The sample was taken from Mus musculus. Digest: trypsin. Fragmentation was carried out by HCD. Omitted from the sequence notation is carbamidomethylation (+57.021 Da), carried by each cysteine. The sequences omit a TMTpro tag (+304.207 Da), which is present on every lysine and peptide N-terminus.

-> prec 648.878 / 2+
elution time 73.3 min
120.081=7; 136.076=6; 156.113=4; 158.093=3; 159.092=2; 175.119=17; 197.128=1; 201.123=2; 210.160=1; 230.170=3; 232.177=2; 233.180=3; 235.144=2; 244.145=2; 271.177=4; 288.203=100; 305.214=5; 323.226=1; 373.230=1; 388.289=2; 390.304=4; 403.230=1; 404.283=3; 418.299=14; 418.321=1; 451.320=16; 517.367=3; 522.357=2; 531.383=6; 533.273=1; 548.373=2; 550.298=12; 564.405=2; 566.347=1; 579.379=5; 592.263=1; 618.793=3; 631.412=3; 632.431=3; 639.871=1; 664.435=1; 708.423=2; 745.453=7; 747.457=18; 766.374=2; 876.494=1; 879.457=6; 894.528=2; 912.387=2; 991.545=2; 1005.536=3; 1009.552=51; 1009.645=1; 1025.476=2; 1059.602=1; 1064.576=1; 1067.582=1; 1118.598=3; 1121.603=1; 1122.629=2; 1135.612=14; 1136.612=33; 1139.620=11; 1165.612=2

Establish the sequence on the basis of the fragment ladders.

With a charge of 2+, the precursor at m/z 648.878 amounts to 1295.741 Da as a neutral molecule.

Series: y; read from: C-terminus; start: water plus a proton (19.018):
y1 175.119: +156.101 = R
y2 288.203: +113.084 = L/I
y3 403.230: +115.027 = D
y4 550.298: +147.068 = F
y6 766.374: +216.076 = a gap that may be D + T, or E + S (this step gives no order)
y7 879.457: +113.083 = L/I
Taking the last y ion from MH+ leaves 417.29 = L/I with the terminal +304.21

The b series is read from the N-terminus and starts from a proton (1.007):
b1 418.299: +417.292 = L/I with the terminal +304.21
b2 531.383: +113.084 = L/I
b3 632.431: +101.048 = T
b4 747.457: +115.026 = D
b5 894.528: +147.071 = F
b6 1009.552: +115.024 = D
b7 1122.629: +113.077 = L/I
From the last b ion to the whole peptide (MH+, less water): 156.11 = R

Matched peptide: ILTDFDIR. Calculated mass: 1295.741 Da. The steps do not tell L from I, so the letters chosen there are not shown by the ladders.

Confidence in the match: very high, 99%
Ion assignments:
120.081	imm(F)
158.093	y1-NH3
175.119	y1
271.177	y2-NH3
288.203	y2
305.214	cleaved tag
390.304	a1
403.230	y3
418.299	b1
531.383	b2
533.273	y4-NH3
550.298	y4
632.431	b3
639.871	parent-H2O++
747.457	b4
766.374	y6
879.457	y7
894.528	b5
991.545	b6-H2O
1009.552	b6
1122.629	b7